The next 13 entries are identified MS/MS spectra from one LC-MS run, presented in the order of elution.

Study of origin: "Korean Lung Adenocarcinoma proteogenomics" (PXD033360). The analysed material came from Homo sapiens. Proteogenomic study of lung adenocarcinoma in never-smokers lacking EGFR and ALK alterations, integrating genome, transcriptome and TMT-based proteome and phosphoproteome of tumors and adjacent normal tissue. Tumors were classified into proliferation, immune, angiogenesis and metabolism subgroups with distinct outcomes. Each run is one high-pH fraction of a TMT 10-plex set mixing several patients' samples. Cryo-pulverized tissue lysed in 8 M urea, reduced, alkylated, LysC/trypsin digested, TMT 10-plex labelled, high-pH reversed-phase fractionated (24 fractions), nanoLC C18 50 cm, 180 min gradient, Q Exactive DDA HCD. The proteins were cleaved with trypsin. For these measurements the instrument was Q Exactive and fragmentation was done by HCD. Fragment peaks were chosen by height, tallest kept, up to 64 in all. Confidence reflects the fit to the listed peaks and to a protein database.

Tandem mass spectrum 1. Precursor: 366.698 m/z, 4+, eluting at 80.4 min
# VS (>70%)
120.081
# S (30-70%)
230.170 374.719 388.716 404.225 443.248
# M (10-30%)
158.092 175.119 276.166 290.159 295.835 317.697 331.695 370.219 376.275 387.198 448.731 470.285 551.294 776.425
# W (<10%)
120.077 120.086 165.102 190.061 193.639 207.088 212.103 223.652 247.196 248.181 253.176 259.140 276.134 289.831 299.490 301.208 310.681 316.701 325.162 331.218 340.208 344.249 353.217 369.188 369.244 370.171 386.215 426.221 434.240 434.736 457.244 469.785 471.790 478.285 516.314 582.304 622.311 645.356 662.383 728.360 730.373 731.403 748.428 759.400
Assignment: (tmt)-RFENHFQTR [99%]
Protein: DnaJ homolog subfamily B member 9 (DNAJB9, Q9UBS3) | Taxon: Homo sapiens | Order not shown by the fragments: F2-E3
Labelled peaks:
175.119	y1
276.166	y2
404.225	y3
551.294	y4
193.639	b1++
662.383	b3
331.695	b3++
776.425	b4
388.716	b4++
457.244	b5++
158.092	y1-NH3
259.140	y2-NH3
386.215	y3-H2O
387.198	y3-NH3
516.314	b2-NH3
645.356	b3-NH3
759.400	b4-NH3
448.731	b5-NH3++
748.428	a4
276.134	FQ internal
120.081	imm F
230.170	tag ion

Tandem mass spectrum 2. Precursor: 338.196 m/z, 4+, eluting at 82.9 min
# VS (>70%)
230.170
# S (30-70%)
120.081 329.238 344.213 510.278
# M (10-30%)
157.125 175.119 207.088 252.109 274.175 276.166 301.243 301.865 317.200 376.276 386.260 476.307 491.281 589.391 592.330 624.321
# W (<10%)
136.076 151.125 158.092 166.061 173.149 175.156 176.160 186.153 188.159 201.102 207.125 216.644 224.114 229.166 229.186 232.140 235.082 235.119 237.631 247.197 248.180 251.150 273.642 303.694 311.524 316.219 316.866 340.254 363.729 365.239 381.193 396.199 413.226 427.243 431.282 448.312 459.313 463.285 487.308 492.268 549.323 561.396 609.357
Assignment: (tmt)-VFIHNPHTR [99%]
Protein: BBSome complex member BBS2 (BBS2, Q9BXC9) | Taxon: Homo sapiens | Order not shown by the fragments: none
Labelled peaks:
175.119	y1
276.166	y2
413.226	y3
510.278	y4
624.321	y5
381.193	y6++
329.238	b1
476.307	b2
589.391	b3
363.729	b4++
158.092	y1-NH3
396.199	y3-NH3
492.268	y4-H2O
301.243	a1
448.312	a2
561.396	a3
120.081	imm F
230.170	tag ion

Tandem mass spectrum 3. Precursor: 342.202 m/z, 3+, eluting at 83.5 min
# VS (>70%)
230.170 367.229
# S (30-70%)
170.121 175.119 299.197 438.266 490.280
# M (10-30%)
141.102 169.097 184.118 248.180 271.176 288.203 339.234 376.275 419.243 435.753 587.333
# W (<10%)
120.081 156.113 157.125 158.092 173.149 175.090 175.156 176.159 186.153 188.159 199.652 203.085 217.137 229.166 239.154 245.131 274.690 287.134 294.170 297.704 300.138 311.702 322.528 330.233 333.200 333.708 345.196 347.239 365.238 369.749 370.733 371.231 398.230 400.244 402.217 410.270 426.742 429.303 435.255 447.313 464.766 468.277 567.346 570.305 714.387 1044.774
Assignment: (tmt)-HAPAMLR [99%]
Protein: Protein PRRC2A (PRRC2A, P48634) | Taxon: Homo sapiens | Order not shown by the fragments: none
Labelled peaks:
175.119	y1
288.203	y2
419.243	y3
490.280	y4
587.333	y5
294.170	y5++
367.229	b1
184.118	b1++
438.266	b2
158.092	y1-NH3
271.176	y2-NH3
402.217	y3-NH3
570.305	y5-NH3
339.234	a1
410.270	a2
141.102	AP-CO internal
169.097	AP internal
175.090	AM-CO internal
203.085	AM internal
217.137	ML-CO internal
245.131	ML internal
300.138	PAM internal
230.170	tag ion

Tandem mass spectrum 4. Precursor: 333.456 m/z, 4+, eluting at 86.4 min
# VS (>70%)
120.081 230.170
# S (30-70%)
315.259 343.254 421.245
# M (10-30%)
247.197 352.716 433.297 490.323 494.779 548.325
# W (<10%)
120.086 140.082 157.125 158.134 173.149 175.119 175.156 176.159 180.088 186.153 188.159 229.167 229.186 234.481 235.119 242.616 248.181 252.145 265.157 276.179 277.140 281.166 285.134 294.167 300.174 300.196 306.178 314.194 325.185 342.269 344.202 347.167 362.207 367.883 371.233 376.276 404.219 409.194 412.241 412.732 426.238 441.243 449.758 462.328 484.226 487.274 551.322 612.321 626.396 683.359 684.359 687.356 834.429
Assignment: (tmt)-IFHRDGK(tmt) [99%]
Protein: Phosphatidylinositol 3-kinase regulatory subunit alpha (PIK3R1, P27986) | Taxon: Homo sapiens | Order not shown by the fragments: none
Labelled peaks:
376.276	y1
433.297	y2
548.325	y3
352.716	y4++
421.245	y5++
281.166	y5+++
494.779	y6++
343.254	b1
490.323	b2
314.194	b3++
449.758	b5++
300.174	b5+++
344.202	y4-NH3++
412.241	y5-H2O++
412.732	y5-NH3++
441.243	b5-NH3++
315.259	a1
462.328	a2
285.134	FH internal
294.167	HR internal
409.194	HRD internal
120.081	imm F
230.170	tag ion

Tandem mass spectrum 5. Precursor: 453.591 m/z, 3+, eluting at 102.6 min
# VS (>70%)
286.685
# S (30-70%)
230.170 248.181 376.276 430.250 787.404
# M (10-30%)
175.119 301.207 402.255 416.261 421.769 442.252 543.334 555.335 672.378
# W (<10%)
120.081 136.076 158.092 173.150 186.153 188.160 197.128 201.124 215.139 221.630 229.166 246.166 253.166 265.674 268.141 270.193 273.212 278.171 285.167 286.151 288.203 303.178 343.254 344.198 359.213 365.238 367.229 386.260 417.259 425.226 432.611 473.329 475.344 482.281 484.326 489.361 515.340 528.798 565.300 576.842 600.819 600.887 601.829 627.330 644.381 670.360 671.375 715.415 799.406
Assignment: (tmt)-AELEDLRQR [99%]
Protein: E3 ubiquitin-protein ligase BRE1A (RNF20, Q5VTR2) | Taxon: Homo sapiens | Order not shown by the fragments: L6-R7
Labelled peaks:
175.119	y1
303.178	y2
286.685	y4++
344.198	y5++
301.207	b1
430.250	b2
543.334	b3
672.378	b4
787.404	b5
528.798	b7++
158.092	y1-NH3
285.167	y2-H2O
286.151	y2-NH3
442.252	y3-NH3
221.630	y3-NH3++
555.335	y4-NH3
278.171	y4-NH3++
670.360	y5-NH3
799.406	y6-NH3
273.212	a1
402.255	a2
515.340	a3
644.381	a4
270.193	LR internal
230.170	tag ion

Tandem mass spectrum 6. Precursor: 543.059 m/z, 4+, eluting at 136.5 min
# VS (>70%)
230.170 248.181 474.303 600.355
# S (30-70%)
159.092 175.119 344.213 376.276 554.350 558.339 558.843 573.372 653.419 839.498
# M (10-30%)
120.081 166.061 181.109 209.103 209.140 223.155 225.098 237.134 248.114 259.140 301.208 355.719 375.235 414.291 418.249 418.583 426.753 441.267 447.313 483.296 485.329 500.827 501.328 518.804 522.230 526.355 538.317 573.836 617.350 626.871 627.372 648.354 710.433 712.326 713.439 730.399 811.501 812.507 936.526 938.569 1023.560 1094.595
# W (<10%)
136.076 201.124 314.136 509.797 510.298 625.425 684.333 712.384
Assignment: (tmt)-NPLVWVHASPEHVVVTR [99%]
Protein: Inter-alpha-trypsin inhibitor heavy chain H4 (ITIH4, Q14624) | Taxon: Homo sapiens | Order not shown by the fragments: P10-E11, V15-T16
Labelled peaks:
175.119	y1
375.235	y3
474.303	y4
573.372	y5
710.433	y6
355.719	y6++
936.526	y8
1023.560	y9
1094.595	y10
344.213	b1
441.267	b2
554.350	b3
653.419	b4
839.498	b5
938.569	b6
538.317	b7++
573.836	b8++
617.350	b9++
730.399	b11++
259.140	y2-NH3
526.355	a3
625.425	a4
811.501	a5
181.109	HA-CO internal
201.124	VT internal
209.103	HA internal
209.140	VH-CO internal
237.134	VH internal
314.136	SPE internal
159.092	imm W
230.170	tag ion

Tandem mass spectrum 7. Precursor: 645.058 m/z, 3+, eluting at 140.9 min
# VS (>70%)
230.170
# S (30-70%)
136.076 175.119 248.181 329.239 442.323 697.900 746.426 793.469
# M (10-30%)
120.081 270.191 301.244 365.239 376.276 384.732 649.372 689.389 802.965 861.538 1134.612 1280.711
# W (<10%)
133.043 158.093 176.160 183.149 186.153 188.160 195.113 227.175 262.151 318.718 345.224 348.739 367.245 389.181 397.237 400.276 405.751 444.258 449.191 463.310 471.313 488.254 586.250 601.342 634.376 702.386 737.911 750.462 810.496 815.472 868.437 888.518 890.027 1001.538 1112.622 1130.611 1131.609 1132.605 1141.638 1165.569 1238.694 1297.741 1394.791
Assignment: (tmt)-VLPPPAGYVPIRTPAR [99%]
Protein: Splicing factor 3B subunit 1 (SF3B1, O75533) | Taxon: Homo sapiens | Order not shown by the fragments: P5-G7, Y8-V9, P10-R12, T13-A15
Labelled peaks:
175.119	y1
444.258	y4
810.496	y7
405.751	y7++
1297.741	y12
649.372	y12++
1394.791	y13
697.900	y13++
746.426	y14++
802.965	y15++
329.239	b1
442.323	b2
861.538	b7
158.093	y1-NH3
793.469	y7-NH3
397.237	y7-NH3++
1112.622	y10-NH3
1280.711	y12-NH3
689.389	y13-NH3++
737.911	y14-NH3++
301.244	a1
195.113	PP internal
270.191	IR internal
367.245	PIR internal
389.181	PAGY internal
136.076	imm Y
230.170	tag ion
Another precursor seems to contribute: (tmt)-EELTLEGIR, charge 2, m/z 644.87; its peaks: y3 345.224, b2 488.254, b3 601.342, b4 702.386, b5 815.472, b7 1001.538

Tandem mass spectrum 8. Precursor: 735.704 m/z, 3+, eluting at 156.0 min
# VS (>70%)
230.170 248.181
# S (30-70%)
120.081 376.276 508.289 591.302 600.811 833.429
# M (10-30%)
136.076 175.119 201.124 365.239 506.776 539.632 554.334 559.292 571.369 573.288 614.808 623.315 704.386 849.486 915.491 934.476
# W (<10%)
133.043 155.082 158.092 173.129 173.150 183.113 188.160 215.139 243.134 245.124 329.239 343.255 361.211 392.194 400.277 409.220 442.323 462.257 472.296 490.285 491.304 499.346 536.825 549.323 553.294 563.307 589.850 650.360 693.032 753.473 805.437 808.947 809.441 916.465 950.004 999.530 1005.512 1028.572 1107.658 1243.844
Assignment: (tmt)-MTELETAM(ox)GM(ox)IIDVFSR [90%]
Protein: Protein S100-P (S100P, P25815) | Taxon: Homo sapiens | Order not shown by the fragments: M8-M10, F15-S16
Labelled peaks:
175.119	y1
409.220	y3
508.289	y4
623.315	y5
849.486	y7
361.211	b1
462.257	b2
591.302	b3
704.386	b4
833.429	b5
934.476	b6
1005.512	b7
158.092	y1-NH3
245.124	y2-NH3
392.194	y3-NH3
573.288	b3-H2O
916.465	b6-H2O
563.307	a3
805.437	a5
120.081	imm F
230.170	tag ion

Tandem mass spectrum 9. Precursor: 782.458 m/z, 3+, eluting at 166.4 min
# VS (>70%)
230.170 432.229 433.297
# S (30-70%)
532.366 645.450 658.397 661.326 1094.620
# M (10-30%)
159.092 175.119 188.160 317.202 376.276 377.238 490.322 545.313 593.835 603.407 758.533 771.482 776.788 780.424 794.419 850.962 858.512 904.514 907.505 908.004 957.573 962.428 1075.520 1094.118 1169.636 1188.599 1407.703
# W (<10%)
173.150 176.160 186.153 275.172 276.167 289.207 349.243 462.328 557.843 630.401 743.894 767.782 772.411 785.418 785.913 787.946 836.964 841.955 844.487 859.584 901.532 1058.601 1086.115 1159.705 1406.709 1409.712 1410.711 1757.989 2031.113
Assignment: (tmt)-SDLLLSGRDWNTLIVGK(tmt) [99%]
Protein: Protein arginine N-methyltransferase 5 (PRMT5, O14744) | Taxon: Homo sapiens | Order not shown by the fragments: G7-D9, W10-N11
Labelled peaks:
376.276	y1
433.297	y2
532.366	y3
645.450	y4
758.533	y5
859.584	y6
1159.705	y8
787.946	y12++
844.487	y13++
957.573	y15++
317.202	b1
432.229	b2
545.313	b3
658.397	b4
771.482	b5
858.512	b6
593.835	b9++
743.894	b11++
794.419	b12++
850.962	b13++
907.505	b14++
1169.636	b9-NH3
785.418	b12-H2O++
785.913	b12-NH3++
841.955	b13-H2O++
289.207	a1
630.401	a4
776.788	precursor-NH3+++
159.092	imm W
230.170	tag ion
908.004	b14++ iso1

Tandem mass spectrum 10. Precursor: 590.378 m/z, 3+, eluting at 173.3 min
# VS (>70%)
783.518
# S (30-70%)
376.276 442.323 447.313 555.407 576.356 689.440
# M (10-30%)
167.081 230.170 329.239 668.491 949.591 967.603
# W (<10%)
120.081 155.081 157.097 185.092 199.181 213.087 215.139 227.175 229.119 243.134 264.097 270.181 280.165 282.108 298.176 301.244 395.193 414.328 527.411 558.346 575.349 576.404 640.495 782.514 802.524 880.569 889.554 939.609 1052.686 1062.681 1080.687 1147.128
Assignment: (tmt)-VILLDPSIIEAK(tmt) [99%]
Protein: Sperm-associated antigen 1 (SPAG1, Q07617) | Taxon: Homo sapiens | Order not shown by the fragments: none
Labelled peaks:
376.276	y1
447.313	y2
576.356	y3
689.440	y4
802.524	y5
889.554	y6
329.239	b1
442.323	b2
555.407	b3
668.491	b4
783.518	b5
880.569	b6
967.603	b7
1080.687	b8
558.346	y3-H2O
280.165	y3-NH3++
949.591	b7-H2O
1062.681	b8-H2O
301.244	a1
414.328	a2
527.411	a3
640.495	a4
939.609	a7
1052.686	a8
157.097	PS-CO internal
167.081	PS-H2O internal
185.092	PS internal
199.181	IL-CO internal
213.087	DP internal
215.139	IE-CO internal
227.175	IL internal
229.119	LD internal
243.134	IE internal
298.176	PSI internal
230.170	tag ion

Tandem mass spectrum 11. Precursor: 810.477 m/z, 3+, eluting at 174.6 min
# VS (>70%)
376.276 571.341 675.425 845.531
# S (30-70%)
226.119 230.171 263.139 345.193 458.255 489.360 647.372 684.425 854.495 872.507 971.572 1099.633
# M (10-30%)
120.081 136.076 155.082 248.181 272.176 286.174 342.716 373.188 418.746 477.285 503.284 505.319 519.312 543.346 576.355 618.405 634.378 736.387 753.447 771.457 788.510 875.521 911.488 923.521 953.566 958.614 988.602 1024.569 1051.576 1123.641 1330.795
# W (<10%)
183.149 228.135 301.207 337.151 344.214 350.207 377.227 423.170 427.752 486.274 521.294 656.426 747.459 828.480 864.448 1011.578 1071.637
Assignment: (tmt)-NNIISTVQPGAFLGLGELK(tmt) [99%]
Protein: Adhesion G protein-coupled receptor A2 (ADGRA2, Q96PE1) | Taxon: Homo sapiens | Order not shown by the fragments: P9-F12
Labelled peaks:
376.276	y1
489.360	y2
618.405	y3
675.425	y4
788.510	y5
845.531	y6
958.614	y7
1330.795	y11
344.214	b1
458.255	b2
571.341	b3
684.425	b4
771.457	b5
872.507	b6
971.572	b7
1099.633	b8
753.447	b5-H2O
854.495	b6-H2O
953.566	b7-H2O
543.346	a3
656.426	a4
1071.637	a8
155.082	PG internal
226.119	QP internal
228.135	NI internal
373.188	PGAF internal
486.274	PGAFL internal
120.081	imm F
230.171	tag ion

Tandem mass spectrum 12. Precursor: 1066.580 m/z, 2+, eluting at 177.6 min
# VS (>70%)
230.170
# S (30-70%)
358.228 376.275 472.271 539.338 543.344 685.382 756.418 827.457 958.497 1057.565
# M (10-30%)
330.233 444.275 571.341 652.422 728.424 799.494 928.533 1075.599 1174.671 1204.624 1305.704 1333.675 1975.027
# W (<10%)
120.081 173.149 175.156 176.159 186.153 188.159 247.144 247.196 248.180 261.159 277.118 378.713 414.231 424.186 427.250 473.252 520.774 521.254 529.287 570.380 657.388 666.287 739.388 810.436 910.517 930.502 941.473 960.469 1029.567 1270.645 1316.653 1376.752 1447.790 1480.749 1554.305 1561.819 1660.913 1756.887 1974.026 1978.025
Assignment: (tmt)-QNVNAAMVFEFLYK(tmt) [99%]
Protein: AP-2 complex subunit mu (AP2M1, Q96CW1) | Taxon: Homo sapiens | Order not shown by the fragments: none
Labelled peaks:
376.275	y1
539.338	y2
652.422	y3
799.494	y4
928.533	y5
1075.599	y6
1174.671	y7
1305.704	y8
1376.752	y9
1447.790	y10
1561.819	y11
358.228	b1
472.271	b2
571.341	b3
685.382	b4
756.418	b5
827.457	b6
958.497	b7
1057.565	b8
1204.624	b9
1333.675	b10
1480.749	b11
1756.887	b13
910.517	y5-H2O
739.388	b5-NH3
810.436	b6-NH3
941.473	b7-NH3
1316.653	b10-NH3
330.233	a1
444.275	a2
543.344	a3
657.388	a4
728.424	a5
930.502	a7
1029.567	a8
247.144	VF internal
261.159	FL internal
277.118	FE internal
424.186	FEF internal
120.081	imm F
230.170	tag ion

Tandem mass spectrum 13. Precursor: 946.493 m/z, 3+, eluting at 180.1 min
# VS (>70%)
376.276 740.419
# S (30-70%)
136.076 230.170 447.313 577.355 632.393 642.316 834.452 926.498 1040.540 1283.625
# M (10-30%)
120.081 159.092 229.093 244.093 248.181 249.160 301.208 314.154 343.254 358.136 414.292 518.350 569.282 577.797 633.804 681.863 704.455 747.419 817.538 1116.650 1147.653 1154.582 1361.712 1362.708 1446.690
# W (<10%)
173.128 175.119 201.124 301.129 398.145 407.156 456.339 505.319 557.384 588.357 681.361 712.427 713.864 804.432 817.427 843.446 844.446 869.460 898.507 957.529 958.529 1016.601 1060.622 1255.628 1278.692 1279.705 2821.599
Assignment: (tmt)-ALYYWNNEYIMSLISDNAAK(tmt) [99%]
Protein: Serine/threonine-protein phosphatase 2A 56 kDa regulatory subunit gamma isoform (PPP2R5C, Q13362) | Taxon: Homo sapiens | Order not shown by the fragments: none
Labelled peaks:
376.276	y1
447.313	y2
518.350	y3
632.393	y4
747.419	y5
834.452	y6
1060.622	y8
1147.653	y9
1278.692	y10
301.208	b1
414.292	b2
577.355	b3
740.419	b4
926.498	b5
1040.540	b6
1154.582	b7
1283.625	b8
1446.690	b9
817.427	y6-NH3
712.427	a4
898.507	a5
1255.628	a8
173.128	SL-CO internal
201.124	SL internal
229.093	NN internal
244.093	NE internal
301.129	WN internal
358.136	NNE internal
407.156	NEY internal
136.076	imm Y
159.092	imm W
230.170	tag ion
1279.705	y10 iso1